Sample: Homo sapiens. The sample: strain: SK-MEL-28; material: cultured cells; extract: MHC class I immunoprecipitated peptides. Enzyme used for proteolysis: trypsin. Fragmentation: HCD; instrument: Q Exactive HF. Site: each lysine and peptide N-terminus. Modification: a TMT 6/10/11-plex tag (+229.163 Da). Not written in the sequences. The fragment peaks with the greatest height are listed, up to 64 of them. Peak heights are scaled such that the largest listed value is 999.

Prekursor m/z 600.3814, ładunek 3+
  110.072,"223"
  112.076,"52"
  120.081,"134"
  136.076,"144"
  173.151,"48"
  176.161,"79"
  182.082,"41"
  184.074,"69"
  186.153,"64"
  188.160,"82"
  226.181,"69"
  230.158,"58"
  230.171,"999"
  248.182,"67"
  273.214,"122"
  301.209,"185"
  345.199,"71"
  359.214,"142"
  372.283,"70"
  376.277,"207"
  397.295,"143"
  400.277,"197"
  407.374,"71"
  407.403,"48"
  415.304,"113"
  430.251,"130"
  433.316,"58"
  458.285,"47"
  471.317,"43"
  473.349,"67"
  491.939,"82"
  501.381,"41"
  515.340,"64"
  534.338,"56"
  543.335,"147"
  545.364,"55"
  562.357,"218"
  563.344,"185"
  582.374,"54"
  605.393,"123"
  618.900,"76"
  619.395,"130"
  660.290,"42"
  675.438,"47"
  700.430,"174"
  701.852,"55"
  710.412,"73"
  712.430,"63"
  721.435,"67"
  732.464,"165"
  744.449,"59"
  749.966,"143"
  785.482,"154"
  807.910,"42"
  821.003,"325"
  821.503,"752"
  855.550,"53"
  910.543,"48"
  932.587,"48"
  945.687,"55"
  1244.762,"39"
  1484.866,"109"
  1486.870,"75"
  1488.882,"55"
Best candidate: AVYFKGLWK
Certainty: 99%
Chemical formula: C81[13C]12H142N15[15N]3O17
Precursor error: +6.1 ppm
Explained intensity: 45%
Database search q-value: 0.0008
Neutral mass: 1798.122 Da
Specificity: one end was not made by the enzyme
Marked peaks:
  110.072,"223" <none>
  112.076,"52" <none>
  120.081,"134" <imm F>
  136.076,"144" <imm Y>
  173.151,"48" <none>
  176.161,"79" <none>
  182.082,"41" <none>
  184.074,"69" <none>
  186.153,"64" <none>
  188.160,"82" <none>
  226.181,"69" <none>
  230.158,"58" <none>
  230.171,"999" <whole tag>
  248.182,"67" <none>
  273.214,"122" <a1>
  301.209,"185" <b1>
  345.199,"71" <none>
  359.214,"142" <none>
  372.283,"70" <a2>
  376.277,"207" <y1>
  397.295,"143" <none>
  400.277,"197" <b2>
  407.374,"71" <none>
  407.403,"48" <none>
  415.304,"113" <none>
  430.251,"130" <none>
  433.316,"58" <none>
  458.285,"47" <none>
  471.317,"43" <none>
  473.349,"67" <none>
  491.939,"82" <none>
  501.381,"41" <none>
  515.340,"64" <none>
  534.338,"56" <b5++>
  543.335,"147" <none>
  545.364,"55" <y5++>
  562.357,"218" <y2>
  563.344,"185" <b3>
  582.374,"54" <none>
  605.393,"123" <none>
  618.900,"76" <y6++>
  619.395,"130" <b7++>
  660.290,"42" <none>
  675.438,"47" <y3>
  700.430,"174" <y7++>
  701.852,"55" <none>
  710.412,"73" <b4>
  712.430,"63" <b8++>
  721.435,"67" <none>
  732.464,"165" <y4>
  744.449,"59" <none>
  749.966,"143" <y8++>
  785.482,"154" <none>
  807.910,"42" <none>
  821.003,"325" <none>
  821.503,"752" <none>
  855.550,"53" <none>
  910.543,"48" <none>
  932.587,"48" <none>
  945.687,"55" <none>
  1244.762,"39" <none>
  1484.866,"109" <none>
  1486.870,"75" <none>
  1488.882,"55" <none>